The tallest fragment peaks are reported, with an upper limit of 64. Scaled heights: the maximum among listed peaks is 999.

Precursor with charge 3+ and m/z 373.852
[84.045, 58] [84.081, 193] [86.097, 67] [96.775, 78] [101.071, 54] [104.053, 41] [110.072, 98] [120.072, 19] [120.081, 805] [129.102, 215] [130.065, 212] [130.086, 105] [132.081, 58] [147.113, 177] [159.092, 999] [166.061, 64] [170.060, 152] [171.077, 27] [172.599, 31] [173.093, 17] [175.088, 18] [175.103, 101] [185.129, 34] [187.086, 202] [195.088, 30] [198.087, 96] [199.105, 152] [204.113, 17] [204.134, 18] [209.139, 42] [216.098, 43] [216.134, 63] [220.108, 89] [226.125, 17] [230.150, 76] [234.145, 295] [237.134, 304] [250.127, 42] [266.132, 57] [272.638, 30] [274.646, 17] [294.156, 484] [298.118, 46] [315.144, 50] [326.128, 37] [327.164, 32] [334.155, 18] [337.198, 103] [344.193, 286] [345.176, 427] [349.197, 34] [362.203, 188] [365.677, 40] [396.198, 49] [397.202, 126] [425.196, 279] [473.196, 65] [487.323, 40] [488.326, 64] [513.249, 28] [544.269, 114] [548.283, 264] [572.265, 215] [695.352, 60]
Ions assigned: 147.113 is y1 +K, 234.145 is y2 +S, 362.203 is y3 +Q, 548.283 is y4 +W, 274.646 is y4(2+), 695.352 is y5 +F, 237.134 is b2 +VH, 294.156 is b3 +G, 425.196 is b4 +M, 572.265 is b5 +F, 129.102 is y1-H2O, 130.086 is y1-NH3, 216.134 is y2-H2O, 344.193 is y3-H2O, 345.176 is y3-NH3, 172.599 is y3-H2O(2+), 173.093 is y3-NH3(2+), 266.132 is y4-NH3(2+), 209.139 is a2, 397.202 is a4, 544.269 is a5, 195.088 is int. HG, 198.087 is int. QS-H2O, 216.098 is int. QS, 315.144 is int. WQ, 326.128 is int. HGM, 334.155 is int. FW, 473.196 is int. HGMF, 84.045 is imm(Q-NH3), 84.081 is imm(K-NH3), 101.071 is imm(Q), 104.053 is imm(M), 110.072 is imm(H), 120.081 is imm(F), 159.092 is imm(W)
Best candidate: VHGMFWQSK (99%)
PTMs: none | Theoretical neutral mass: 1118.5331 Da | Bond coverage: 7 of 8 | Precursor neutral mass: 1118.534 Da | Order not fixed by the main ion series: V1-H2

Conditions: The sample: organism: Synechococcus; treatment: cyanophage infection. The digestion used trypsin. Precursors were fragmented using HCD; instrument: Q Exactive.